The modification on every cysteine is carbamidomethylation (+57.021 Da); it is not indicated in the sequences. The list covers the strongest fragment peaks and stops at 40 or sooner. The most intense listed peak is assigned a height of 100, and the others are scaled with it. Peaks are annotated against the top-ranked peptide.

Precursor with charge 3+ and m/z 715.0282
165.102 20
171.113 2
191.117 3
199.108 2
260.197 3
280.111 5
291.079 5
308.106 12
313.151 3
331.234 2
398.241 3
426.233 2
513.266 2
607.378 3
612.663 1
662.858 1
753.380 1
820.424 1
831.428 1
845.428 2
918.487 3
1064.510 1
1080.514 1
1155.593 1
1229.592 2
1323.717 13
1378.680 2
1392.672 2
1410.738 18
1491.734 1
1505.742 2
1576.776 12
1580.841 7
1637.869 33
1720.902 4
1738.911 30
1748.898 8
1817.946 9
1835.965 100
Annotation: 260.197 y2 +LK; 331.234 y3 +A; 607.378 y5 +YL; 1323.717 y11; 1410.738 y12 +S; 1580.841 y14 +GI; 1637.869 y15 +G; 1738.911 y16 +T; 1835.965 y17 +P; 918.487 y17^2; 612.663 y17^3; 308.106 b2 +FC; 1720.902 y16-H2O; 1817.946 y17-H2O; 280.111 a2; 171.113 int GI; 199.108 int PT; 313.151 int PTGG; 426.233 int PTGGI; 513.266 int PTGGIS
Rank 1: FCPTGGISPANYRDYLALK
Chance of being right: 99%
Elemental formula: C97H147N25O28S
Monoisotopic mass: 2142.0568 Da
Bond coverage: 9 of 18
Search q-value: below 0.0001
Stretches of unproven order: F1-C2, G6-I7, P9-D14, Y15-L16, L18-K19

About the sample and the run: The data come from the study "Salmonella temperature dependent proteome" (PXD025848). Source organism: Salmonella enterica subsp. enterica serovar Typhimurium str. 14028S. Experimental condition: strain: 14028s (NCTC 12023); genotype: wild type; material: whole cell lysate; treatment: growth temperature 20 °C; medium: LB medium. Digestion enzyme: trypsin. Recorded on Q Exactive.